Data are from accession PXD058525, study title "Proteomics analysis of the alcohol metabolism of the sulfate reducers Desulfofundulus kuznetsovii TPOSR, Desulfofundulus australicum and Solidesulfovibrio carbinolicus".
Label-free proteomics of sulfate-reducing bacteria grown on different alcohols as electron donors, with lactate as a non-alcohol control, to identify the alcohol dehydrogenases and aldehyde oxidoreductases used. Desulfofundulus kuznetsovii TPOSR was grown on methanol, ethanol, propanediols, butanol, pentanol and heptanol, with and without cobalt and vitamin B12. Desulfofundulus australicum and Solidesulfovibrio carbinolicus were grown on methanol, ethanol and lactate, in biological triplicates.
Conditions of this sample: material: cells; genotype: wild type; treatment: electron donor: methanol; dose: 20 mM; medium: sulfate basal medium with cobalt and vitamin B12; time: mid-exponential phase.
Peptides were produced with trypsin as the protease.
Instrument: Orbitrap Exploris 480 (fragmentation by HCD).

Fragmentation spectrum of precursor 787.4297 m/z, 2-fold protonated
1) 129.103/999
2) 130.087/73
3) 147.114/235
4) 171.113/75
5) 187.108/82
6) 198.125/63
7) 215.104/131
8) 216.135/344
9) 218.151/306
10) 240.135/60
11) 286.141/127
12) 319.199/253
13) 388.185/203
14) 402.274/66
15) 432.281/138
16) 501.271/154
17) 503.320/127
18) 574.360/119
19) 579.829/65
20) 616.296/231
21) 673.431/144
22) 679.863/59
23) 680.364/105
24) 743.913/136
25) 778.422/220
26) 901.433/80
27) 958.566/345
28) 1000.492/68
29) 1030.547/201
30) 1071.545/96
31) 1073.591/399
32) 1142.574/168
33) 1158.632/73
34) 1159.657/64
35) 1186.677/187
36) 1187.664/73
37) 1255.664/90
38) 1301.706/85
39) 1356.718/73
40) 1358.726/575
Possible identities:
  SKGDLDGLDVAALTAK (prob. 99%)
Modified residues: none; Molecular formula: C67H116N18O25; Theoretical neutral mass: 1572.8359 Da; Intensity explained: 90%; Neutral mass: 1572.845 Da
Assignments: 129.103 -> y1-H2O+, 130.087 -> y1-NH3+, 147.114 -> y1+, 171.113 -> internal-GL, 187.108 -> internal-DV-CO, 198.125 -> b2-H2O+, 215.104 -> internal-DV, 216.135 -> b2+, 218.151 -> y2+, 286.141 -> internal-GDL, 319.199 -> y3+, 388.185 -> b4+, 432.281 -> y4+, 501.271 -> b5+, 503.320 -> y5+, 574.360 -> y6+, 616.296 -> b6+, 673.431 -> y7+, 679.863 -> y14++, 743.913 -> y15++, 778.422 -> precursor-H2O++, 901.433 -> b9+, 958.566 -> y10+, 1000.492 -> b10+, 1071.545 -> b11+, 1073.591 -> y11+, 1142.574 -> b12+, 1186.677 -> y12+, 1255.664 -> b13+, 1301.706 -> y13+, 1356.718 -> b14+, 1358.726 -> y14+